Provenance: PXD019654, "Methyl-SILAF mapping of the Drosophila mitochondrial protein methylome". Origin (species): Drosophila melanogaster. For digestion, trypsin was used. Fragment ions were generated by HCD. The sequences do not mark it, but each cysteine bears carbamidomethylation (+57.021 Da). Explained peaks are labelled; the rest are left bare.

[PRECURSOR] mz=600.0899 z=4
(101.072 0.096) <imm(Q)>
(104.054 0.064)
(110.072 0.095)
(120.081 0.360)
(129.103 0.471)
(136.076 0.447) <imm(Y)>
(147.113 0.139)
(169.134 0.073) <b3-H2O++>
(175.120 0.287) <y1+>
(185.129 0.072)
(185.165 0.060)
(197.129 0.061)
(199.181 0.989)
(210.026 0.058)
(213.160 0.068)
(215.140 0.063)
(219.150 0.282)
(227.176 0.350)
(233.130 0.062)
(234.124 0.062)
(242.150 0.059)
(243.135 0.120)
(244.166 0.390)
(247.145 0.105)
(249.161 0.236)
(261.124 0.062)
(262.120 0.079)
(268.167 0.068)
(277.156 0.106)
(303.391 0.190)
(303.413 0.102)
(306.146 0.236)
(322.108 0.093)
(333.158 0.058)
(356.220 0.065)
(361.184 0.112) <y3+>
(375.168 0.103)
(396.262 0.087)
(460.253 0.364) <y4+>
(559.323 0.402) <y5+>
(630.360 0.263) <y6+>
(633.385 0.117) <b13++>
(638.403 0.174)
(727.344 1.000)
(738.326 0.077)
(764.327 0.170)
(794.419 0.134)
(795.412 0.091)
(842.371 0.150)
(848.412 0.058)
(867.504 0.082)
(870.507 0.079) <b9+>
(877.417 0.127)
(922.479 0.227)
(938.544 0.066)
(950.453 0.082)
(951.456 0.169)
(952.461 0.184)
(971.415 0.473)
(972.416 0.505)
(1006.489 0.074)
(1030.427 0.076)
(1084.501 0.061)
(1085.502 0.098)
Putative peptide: KLISTANAAKPVAPYNQAVVADR
Assignment confidence: 0.90
Modifications: none
Chemical formula: C106H177N31O32
Theoretical neutral mass: 2396.3176 Da
Intensity explained: 19%
Bonds covered: 7 of 22
Protein match: RutC family protein UK114 (UK114, Q9V3W0)
Protein positions: 7-29
Taxon: Drosophila melanogaster
Measured neutral mass: 2396.330 Da
Order taken from the database: K1-A9, K10-A13, P14-Q17, A21-D22